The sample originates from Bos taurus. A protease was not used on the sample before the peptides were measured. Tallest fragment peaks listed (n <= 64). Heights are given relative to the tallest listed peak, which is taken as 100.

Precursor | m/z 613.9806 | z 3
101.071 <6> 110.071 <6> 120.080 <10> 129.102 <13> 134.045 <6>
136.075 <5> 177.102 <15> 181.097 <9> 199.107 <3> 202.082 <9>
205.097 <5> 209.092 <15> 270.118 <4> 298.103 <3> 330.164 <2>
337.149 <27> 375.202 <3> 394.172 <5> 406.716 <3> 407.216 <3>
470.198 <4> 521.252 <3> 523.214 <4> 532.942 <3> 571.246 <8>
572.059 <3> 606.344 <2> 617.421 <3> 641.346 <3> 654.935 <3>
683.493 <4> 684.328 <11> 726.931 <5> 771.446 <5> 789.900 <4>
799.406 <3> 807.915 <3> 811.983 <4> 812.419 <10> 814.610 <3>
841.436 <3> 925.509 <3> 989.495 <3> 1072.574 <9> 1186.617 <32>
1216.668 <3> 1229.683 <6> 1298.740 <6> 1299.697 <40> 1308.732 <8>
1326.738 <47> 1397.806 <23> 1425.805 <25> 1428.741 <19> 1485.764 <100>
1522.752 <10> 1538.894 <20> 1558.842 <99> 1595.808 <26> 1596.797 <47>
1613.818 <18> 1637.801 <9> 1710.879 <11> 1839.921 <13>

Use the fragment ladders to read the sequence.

A neutral mass of 1838.920 Da follows from the precursor at m/z 613.9806 with charge 3+.

Series: y; read from: C-terminus; start: water plus a proton (19.018):
y2 270.118: +251.100 = a gap, perhaps H + N
y4 470.198: +200.080 = a gap, perhaps A + E, or C + P
y5 571.246: +101.048 = T
y6 684.328: +113.082 = L/I
y7 812.419: +128.091 = K
y8 925.509: +113.090 = L/I
y9 1072.574: +147.065 = F
y10 1186.617: +114.043 = N
y11 1299.697: +113.080 = L/I
y12 1428.741: +129.044 = E
y13 1485.764: +57.023 = G
y14 1613.818: +128.054 = Q
y15 1710.879: +97.061 = P
Whole peptide (MH+) minus the last y ion: 129.05 = E

What the steps support is EPQGELNFLKLT[gap 200.080][gap 251.100]; they leave the rest open. Leu and Ile weigh the same, so both are written L.

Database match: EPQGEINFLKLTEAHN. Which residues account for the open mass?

Gap 200.080 -> EA (200.080)
Gap 251.100 -> HN (251.102)
Whole peptide: calculated 1838.916 Da, measured 1838.920.

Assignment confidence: 99%
Peak labels: 1485.764 y13, 1596.797 y14-NH3, 1299.697 y11, 1186.617 y10, 337.149 b3-H2O, 1595.808 y14-H2O, 1428.741 y12, 1613.818 y14, 209.092 b2-H2O, 1839.921 p, 684.328 y6, 1710.879 y15, 812.419 y7, 120.080 immonium F, 1072.574 y9, 571.246 y5, 110.071 immonium H, 101.071 immonium Q, 394.172 b4-H2O, 523.214 b5-H2O, 270.118 y2, 470.198 y4, 199.107 a2, 925.509 y8, 641.346 y11-H2O(2+), 375.202 INF internal, 406.716 y7(2+)